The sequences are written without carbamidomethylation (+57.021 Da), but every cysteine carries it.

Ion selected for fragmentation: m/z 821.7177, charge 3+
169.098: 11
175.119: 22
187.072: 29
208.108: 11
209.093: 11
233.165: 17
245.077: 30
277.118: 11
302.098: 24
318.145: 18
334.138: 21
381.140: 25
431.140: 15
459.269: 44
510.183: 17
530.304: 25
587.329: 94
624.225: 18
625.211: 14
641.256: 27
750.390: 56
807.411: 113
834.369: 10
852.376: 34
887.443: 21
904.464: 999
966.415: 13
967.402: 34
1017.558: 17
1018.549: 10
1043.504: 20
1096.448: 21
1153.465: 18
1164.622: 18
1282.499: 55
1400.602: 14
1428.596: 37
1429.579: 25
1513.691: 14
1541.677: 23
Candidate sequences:
- QPGDEDKVDEGEFIPGYGAGGIGR | 90%
PTMs: none
Elemental formula: C106H159N29O39
Mass error: -1.5 ppm
Share of listed intensity explained: 94%
Backbone bonds with an ion: 9 of 23
Organism: Verticillium dahliae
Order taken from the database: Q1-E12, G20-G23
Assignments:
904.46  y_10
807.41  y_9
587.33  y_7
750.39  y_8
1282.50  b_12-NH3
459.27  y_5
1428.60  b_13-H2O
852.38  b_8-NH3
967.40  b_9-NH3
245.08  internal DE
187.07  internal EG
1429.58  b_13-NH3
530.30  y_6
381.14  b_4-NH3
302.10  internal GDE
1541.68  b_14-H2O
175.12  y_1
887.44  y_10-NH3
334.14  internal GEF
1096.45  b_10-NH3
1153.47  b_11-NH3
624.23  b_6-H2O
318.15  internal PGY
1164.62  y_12
1017.56  y_11
510.18  b_5-NH3
431.14  internal DEGE
625.21  b_6-NH3
966.42  b_9-H2O
209.09  b_2-NH3
208.11  b_2-H2O
277.12  internal EF

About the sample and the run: Organism: Verticillium dahliae JR2. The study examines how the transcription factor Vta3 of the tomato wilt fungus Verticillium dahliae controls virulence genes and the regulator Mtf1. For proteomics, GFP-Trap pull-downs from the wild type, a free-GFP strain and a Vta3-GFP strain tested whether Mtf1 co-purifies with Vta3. Sample details: strain: JR2; material: mycelium; medium: potato dextrose medium; time: 5 days growth; extract: GFP-Trap pull-down eluate. The digesting enzyme was trypsin. Instrument = Q Exactive HF. Processing: isotope clusters collapsed and converted to charge 1; other peaks left as measured.